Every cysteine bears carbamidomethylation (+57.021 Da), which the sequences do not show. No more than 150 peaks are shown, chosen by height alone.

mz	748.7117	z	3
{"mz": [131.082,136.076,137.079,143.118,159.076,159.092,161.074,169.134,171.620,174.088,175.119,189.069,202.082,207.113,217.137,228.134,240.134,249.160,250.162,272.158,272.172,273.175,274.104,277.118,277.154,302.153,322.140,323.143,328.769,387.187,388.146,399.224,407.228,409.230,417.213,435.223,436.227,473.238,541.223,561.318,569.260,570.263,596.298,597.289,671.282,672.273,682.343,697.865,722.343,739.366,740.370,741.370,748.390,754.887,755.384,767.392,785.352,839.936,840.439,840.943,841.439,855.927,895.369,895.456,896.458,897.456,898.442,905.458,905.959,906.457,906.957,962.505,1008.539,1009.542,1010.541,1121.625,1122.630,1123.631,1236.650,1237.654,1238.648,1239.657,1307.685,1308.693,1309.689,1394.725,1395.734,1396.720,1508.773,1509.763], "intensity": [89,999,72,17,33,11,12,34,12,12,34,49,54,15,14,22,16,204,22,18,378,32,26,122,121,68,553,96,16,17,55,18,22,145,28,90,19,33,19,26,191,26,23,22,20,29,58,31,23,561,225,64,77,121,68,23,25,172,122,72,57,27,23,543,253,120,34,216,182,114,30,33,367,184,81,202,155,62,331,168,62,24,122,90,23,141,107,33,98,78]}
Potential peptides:
1. SAYLMGLNSADLLK[Formyl]GLCHPR - 0.90
Elemental formula: C97H158N28O29S2; Monoisotopic mass: 2243.1191 Da; Error: -2.6 ppm; Explained intensity: 92%; Cleavages seen: 17 of 19; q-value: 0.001; Observed mass: 2243.113 Da; Order not fixed by the main ion series: S1-A2, G6-L7
What each peak is: 131.082 a2, 136.076 imm. Y, 137.079 imm. Y isotope, 159.076 b2, 161.074 int MG-CO, 174.088 int NS-CO, 175.119 y1, 189.069 int MG, 202.082 int NS, 228.134 int LN, 249.160 int YL-CO, 250.162 int YL-CO isotope, 272.172 y2, 273.175 y2 isotope, 274.104 int SAD, 277.154 int YL, 302.153 int LMG, 322.140 b3, 323.143 b3 isotope, 387.187 int SADL, 388.146 int NSAD, 407.228 a4, 409.230 y3, 417.213 b4-H2O, 435.223 b4, 436.227 b4 isotope, 561.318 y9++, 569.260 y4, 570.263 y4 isotope, 682.343 y5, 697.865 y12++, 722.343 y6-NH3, 739.366 y6, 740.370 y6 isotope, 741.370 y6 2nd isotope, 754.887 y13++, 755.384 y13++ isotope, 839.936 y15++, 840.439 y15++ isotope, 840.943 y15++ 2nd isotope, 841.439 y15++ 3rd isotope, 895.456 y7, 896.458 y7 isotope, 897.456 y7 2nd isotope, 905.458 y16++, 905.959 y16++ isotope, 906.457 y16++ 2nd isotope, 906.957 y16++ 3rd isotope, 1008.539 y8, 1009.542 y8 isotope, 1010.541 y8 2nd isotope, 1121.625 y9, 1122.630 y9 isotope, 1123.631 y9 2nd isotope, 1236.650 y10, 1237.654 y10 isotope, 1238.648 y10 2nd isotope, 1239.657 y10 3rd isotope, 1307.685 y11, 1308.693 y11 isotope, 1309.689 y11 2nd isotope, 1394.725 y12, 1395.734 y12 isotope, 1508.773 y13

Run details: The sample was sourced from Mus musculus. Sample conditions: material: soleus muscle fiber sarcoplasm, laser-microdissected; extract: tryptic digest. The digest was prepared with trypsin. For these measurements the instrument was Q Exactive.